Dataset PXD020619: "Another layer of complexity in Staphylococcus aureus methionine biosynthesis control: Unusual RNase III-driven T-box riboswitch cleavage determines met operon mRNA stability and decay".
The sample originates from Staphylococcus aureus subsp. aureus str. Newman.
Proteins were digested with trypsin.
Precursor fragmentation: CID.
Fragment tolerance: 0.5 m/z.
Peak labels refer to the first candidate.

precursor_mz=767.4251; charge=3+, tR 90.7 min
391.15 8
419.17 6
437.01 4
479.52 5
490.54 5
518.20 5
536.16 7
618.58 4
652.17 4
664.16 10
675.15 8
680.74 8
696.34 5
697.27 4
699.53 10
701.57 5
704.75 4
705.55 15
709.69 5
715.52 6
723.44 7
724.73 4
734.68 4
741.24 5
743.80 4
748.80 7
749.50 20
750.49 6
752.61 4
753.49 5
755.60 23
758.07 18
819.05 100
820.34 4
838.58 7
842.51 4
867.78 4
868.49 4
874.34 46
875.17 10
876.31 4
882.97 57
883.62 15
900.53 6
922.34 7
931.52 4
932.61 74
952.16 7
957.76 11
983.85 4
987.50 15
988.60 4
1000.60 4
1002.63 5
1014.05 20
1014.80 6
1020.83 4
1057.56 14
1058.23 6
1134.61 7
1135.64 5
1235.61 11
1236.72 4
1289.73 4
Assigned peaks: b4-H2O = 419.17, b4 = 437.01, b5-H2O = 518.20, b5 = 536.16, b6 = 664.16, y19-H2O³⁺ = 699.53, y19³⁺ = 705.55, y15²⁺ = 819.05, y8-H2O = 842.51, y16-H2O²⁺ or y16-NH3²⁺ = 874.34, y16²⁺ = 882.97, y17²⁺ = 932.61, y9 = 957.76, y18²⁺ = 1014.05, y19²⁺ = 1057.56
Match: ADSYVQPFEIGK[Label:13C(6)15N(2)]PIVSHVVAK[Label:13C(6)15N(2)] (fairly confident, 90%)
Mods: a heavy SILAC label on K12 and a heavy SILAC label on K21; Molecular formula: C94[13C]12H166N22[15N]4O30; Monoisotopic mass: 2299.2547 Da; Matched intensity: 54%; Bonds covered: 6 of 20; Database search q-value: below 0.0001; Protein: Uncharacterized protein (NWMN_2091, A0A0H3KI57); Organism: Staphylococcus aureus; Observed mass: 2299.253 Da